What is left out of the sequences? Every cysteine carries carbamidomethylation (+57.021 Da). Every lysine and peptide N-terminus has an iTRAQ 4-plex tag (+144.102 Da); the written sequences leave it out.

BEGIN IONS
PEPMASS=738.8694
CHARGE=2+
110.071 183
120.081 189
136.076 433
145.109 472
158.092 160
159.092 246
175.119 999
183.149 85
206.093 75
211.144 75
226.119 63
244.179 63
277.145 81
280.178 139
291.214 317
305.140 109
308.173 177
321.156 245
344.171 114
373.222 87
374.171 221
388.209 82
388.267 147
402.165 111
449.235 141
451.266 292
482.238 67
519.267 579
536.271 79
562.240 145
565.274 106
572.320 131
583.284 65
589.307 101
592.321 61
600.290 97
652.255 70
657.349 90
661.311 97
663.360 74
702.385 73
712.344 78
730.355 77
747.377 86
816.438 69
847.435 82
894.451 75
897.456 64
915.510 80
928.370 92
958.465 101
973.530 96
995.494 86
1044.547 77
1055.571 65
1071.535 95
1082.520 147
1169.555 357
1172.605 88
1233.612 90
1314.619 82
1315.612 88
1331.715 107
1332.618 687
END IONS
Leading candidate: YSSTFLDSAWR
Match probability: 0.90
Calculated mass: 1475.7167 Da
Bonds covered: 7 of 10
Protein match: Phosphofurin acidic cluster sorting protein 1 (Pacs1, Q8K212)
Residues: 678-688
Annotated peaks: F immonium = 120.081, Y immonium = 136.076, tag ion = 145.109, y1-NH3 = 158.092, W immonium = 159.092, y1 = 175.119, a1 = 280.178, b1 = 308.173, y2-NH3 = 344.171, b3 = 482.238, y4 = 519.267, b4-H2O = 565.274, b4 = 583.284, b5-H2O = 712.344, b5 = 730.355, y6 = 747.377, y7 = 894.451, b7 = 958.465, y8 = 995.494, y9 = 1082.520, y10 = 1169.555

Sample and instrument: The sample analysed here came from Mus musculus. Conditions of this sample: material: sperm; itraq mix: Cmtm4 knockout and wild type. The protease here was trypsin. Instrument used: Q Exactive.